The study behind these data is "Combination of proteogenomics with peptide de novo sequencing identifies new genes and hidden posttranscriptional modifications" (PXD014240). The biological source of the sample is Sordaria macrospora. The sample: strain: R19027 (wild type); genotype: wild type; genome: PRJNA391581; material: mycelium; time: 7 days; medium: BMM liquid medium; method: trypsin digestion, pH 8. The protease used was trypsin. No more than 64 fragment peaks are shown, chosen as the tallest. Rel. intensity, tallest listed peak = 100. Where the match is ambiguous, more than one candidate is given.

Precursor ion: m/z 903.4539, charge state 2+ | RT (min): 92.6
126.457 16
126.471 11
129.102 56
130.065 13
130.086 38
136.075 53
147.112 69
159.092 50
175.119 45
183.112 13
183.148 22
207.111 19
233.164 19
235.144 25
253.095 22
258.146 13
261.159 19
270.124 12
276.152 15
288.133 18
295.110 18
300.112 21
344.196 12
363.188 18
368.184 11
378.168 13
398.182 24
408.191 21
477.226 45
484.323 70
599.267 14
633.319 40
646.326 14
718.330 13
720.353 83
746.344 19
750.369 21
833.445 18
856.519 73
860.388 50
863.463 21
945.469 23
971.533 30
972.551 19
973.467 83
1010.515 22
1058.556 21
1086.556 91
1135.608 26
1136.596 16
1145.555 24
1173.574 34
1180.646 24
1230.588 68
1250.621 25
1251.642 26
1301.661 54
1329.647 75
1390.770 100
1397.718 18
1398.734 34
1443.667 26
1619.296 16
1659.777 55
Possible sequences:
1) C(pyrocam)RLWFNILSGVNSEK (prob. 75%)
Labelled peaks:
| m/z | ion |
|---|---|
| 1086.56 | b8 |
| 720.35 | y7 |
| 973.47 | b7 |
| 147.11 | y1 |
| 1230.59 | b10 |
| 129.10 | y1-H2O |
| 1659.78 | b14 |
| 159.09 | imm W |
| 860.39 | b6 |
| 477.23 | y4 |
| 633.32 | y6 |
| 130.09 | y1-NH3 |
| 1173.57 | b9 |
| 945.47 | a7 |
| 1058.56 | a8 |
| 300.11 | b2 |
| 746.34 | b5 |
| 833.45 | y8 |
| 363.19 | y3 |
| 276.15 | y2 |
| 599.27 | b4 |
| 258.15 | y2-H2O |